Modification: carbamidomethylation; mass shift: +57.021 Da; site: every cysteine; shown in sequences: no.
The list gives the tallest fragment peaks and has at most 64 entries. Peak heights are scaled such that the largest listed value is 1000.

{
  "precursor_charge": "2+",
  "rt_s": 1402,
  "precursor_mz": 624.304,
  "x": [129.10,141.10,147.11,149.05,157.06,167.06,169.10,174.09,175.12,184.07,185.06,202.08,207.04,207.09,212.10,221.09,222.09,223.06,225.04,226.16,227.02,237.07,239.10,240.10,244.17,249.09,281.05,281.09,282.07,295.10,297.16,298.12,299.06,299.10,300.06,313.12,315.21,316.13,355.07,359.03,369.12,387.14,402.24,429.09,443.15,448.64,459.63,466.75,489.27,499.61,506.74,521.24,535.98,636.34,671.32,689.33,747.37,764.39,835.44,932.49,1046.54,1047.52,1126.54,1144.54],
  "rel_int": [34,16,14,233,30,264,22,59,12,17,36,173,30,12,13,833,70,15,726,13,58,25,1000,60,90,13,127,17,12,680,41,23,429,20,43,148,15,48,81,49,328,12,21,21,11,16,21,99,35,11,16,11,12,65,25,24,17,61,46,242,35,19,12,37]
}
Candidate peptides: {"NSNPAQFSSAPK": "very strong, 99%"}
Modifications: none; Chemical formula: C53H82N16O19; Residues whose order the peaks leave open: N1-S2
Assigned peaks:
932.49	y(9)
202.08	b(2)
466.75	y(9)²⁺
244.17	y(2)
636.34	y(6)
764.39	y(7)
174.09	a(2)
316.13	b(3)
835.44	y(8)
185.06	b(2)-NH3
489.27	y(5)
1046.54	y(10)
129.10	y(1)-H2O
298.12	b(3)-H2O
402.24	y(4)
299.10	b(3)-NH3
747.37	y(7)-NH3
184.07	b(2)-H2O
315.21	y(3)
147.11	y(1)
226.16	y(2)-H2O

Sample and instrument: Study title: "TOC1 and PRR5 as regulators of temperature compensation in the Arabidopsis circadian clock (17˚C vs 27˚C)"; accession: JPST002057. The origin of the sample is Arabidopsis thaliana. Proteins were cut into peptides with trypsin. The measurements used Orbitrap Exploris 480 as the mass spectrometer and HCD for fragmentation.